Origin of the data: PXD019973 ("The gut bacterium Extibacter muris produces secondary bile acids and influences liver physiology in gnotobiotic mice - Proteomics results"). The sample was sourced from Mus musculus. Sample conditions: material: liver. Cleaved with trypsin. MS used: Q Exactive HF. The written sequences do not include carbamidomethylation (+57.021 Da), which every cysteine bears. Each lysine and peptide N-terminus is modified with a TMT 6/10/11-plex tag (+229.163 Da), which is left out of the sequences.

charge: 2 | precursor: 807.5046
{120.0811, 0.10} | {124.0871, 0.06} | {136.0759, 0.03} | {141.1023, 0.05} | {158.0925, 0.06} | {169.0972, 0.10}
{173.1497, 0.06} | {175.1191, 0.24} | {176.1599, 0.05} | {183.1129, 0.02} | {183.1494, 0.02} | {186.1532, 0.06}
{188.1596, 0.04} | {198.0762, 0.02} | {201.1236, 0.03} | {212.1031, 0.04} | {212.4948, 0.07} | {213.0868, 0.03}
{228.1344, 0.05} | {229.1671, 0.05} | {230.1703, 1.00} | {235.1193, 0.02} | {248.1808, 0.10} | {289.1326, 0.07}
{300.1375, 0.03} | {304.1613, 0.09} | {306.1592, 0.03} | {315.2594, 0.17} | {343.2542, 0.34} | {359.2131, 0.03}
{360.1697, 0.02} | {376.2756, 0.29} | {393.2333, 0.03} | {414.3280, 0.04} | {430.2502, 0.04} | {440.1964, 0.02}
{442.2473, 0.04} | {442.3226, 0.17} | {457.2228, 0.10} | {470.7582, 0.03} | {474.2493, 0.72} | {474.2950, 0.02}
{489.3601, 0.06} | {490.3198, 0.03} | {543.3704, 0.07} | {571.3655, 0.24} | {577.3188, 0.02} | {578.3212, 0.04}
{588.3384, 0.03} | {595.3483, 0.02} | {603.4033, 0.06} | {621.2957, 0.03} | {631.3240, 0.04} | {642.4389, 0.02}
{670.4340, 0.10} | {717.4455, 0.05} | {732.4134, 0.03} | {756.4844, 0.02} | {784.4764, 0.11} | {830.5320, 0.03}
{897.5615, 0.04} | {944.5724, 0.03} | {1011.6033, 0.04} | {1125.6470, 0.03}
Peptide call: LVEVNLNNIK
Confidence: firm, 99%
Chemical formula: C67[13C]8H130N16[15N]2O20 | Monoisotopic mass: 1612.9918 Da | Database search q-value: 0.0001 | Observed mass: 1612.995 Da
Peak labels:
tag ion: 230.1703
b1: 343.2542
y1: 376.2756
b3: 571.3655
a1: 315.2594
b2: 442.3226
b5: 784.4764
b4: 670.4340
a3: 543.3704
y2: 489.3601
y3: 603.4033
y4: 717.4455
a2: 414.3280
b6: 897.5615
b7: 1011.6033
y5: 830.5320
b8: 1125.6470
y6: 944.5724
a5: 756.4844
a4: 642.4389